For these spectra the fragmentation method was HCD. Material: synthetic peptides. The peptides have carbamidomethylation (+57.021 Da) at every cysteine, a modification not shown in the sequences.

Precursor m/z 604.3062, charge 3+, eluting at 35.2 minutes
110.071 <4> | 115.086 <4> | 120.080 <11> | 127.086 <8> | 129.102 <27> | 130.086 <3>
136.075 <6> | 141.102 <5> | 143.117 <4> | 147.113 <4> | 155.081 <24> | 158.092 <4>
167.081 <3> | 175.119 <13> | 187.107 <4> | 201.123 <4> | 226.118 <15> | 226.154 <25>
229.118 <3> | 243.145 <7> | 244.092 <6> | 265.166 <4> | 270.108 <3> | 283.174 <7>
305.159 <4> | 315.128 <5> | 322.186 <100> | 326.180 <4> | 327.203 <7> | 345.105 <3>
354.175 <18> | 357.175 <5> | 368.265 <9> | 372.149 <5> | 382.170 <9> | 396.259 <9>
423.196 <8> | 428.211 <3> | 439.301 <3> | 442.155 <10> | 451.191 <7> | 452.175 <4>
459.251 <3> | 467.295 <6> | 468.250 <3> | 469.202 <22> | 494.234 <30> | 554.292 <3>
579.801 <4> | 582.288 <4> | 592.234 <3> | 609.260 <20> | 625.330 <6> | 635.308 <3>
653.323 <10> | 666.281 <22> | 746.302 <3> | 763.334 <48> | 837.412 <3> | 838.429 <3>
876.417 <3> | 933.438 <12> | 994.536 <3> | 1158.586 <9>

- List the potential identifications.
  1. PGAQDLAPKGLPGDGDFR (confidence 99%)

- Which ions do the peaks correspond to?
  - y2, 322.19
- y7, 763.33
- y4, 494.23
- int PK, 226.15
- b2, 155.08
- b5, 469.20
- y6, 666.28
- y5, 609.26
- b4, 354.18
- b3, 226.12
- y1, 175.12
- y9, 933.44
- F immonium, 120.08
- b7, 653.32
- int PGDGD, 442.16
- y11, 1158.59
- int PKGL, 396.26
- y7(2+), 382.17
- a2, 127.09
- int PKG, 283.17
- b5-H2O, 451.19
- a7, 625.33
- int QD, 244.09
- int QDL, 357.18
- int AQD, 315.13
- int GAQD, 372.15
- y2-NH3, 305.16
- b6, 582.29
- int DL-CO, 201.12
- a4, 326.18
- y11(2+), 579.80
- y1-NH3, 158.09
- b5-NH3, 452.18
- a6, 554.29
- b10(2+), 468.25
- int AQDL, 428.21
- int PGD, 270.11
- y7-NH3, 746.30
- int DL, 229.12
- b7-H2O, 635.31
- y5-NH3, 592.23
- int GDGD, 345.11
- y8, 876.42

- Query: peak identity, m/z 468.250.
  The annotation at m/z 468.250 is b10(2+), which stands for the first 10 residues (PGAQDLAPKG), charge 2+.

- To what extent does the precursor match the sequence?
  The calculated value is m/z 604.3076, and the resulting error is -2.3 ppm.